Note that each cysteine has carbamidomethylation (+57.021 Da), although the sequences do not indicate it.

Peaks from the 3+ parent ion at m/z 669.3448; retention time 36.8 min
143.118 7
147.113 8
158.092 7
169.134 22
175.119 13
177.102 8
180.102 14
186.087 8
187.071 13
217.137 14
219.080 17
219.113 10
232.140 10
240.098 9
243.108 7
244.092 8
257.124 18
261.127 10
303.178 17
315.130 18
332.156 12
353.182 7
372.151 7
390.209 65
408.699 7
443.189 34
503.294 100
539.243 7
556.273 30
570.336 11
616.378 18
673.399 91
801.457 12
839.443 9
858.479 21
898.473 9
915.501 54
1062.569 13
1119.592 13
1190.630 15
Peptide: ADQQIIM[+15.9949]AGFGGQGILSAGR [high]
Formula: C85H140N26O28S
Theoretical neutral mass: 2005.0051 Da
Precursor mass error: +3.7 ppm
Share of listed intensity explained: 82%
Cleavages seen: 17 of 19
Species: Acetivibrio thermocellus
Order taken from the database: A1-D2, I6-M7
Peak identities: 158.09 is y1-17, 175.12 is y1, 186.09 is internal GQ, 187.07 is b2, 219.08 is internal M[+15.9949]A, 232.14 is y2, 243.11 is internal GGQ, 244.09 is internal DQ, 257.12 is internal QQ, 261.13 is internal IM[+15.9949], 303.18 is y3, 315.13 is b3, 372.15 is internal DQQ, 390.21 is y4, 443.19 is b4, 503.29 is y5, 539.24 is b5-17, 556.27 is b5, 616.38 is y6, 673.40 is y7, 801.46 is y8, 858.48 is y9, 898.47 is y10-17, 915.50 is y10, 1062.57 is y11, 1119.59 is y12, 1190.63 is y13

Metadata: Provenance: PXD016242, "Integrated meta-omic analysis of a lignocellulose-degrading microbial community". Sample conditions: organism: SEM1b microbial consortium (Ruminiclostridium thermocellum, Coprothermobacter proteolyticus, Methanothermobacter thermautotrophicus and others); material: cells from culture; medium: spruce cellulose medium; time: 13 h. Proteins were subjected to digestion with trypsin. Instrument = Q Exactive; fragmentation = HCD.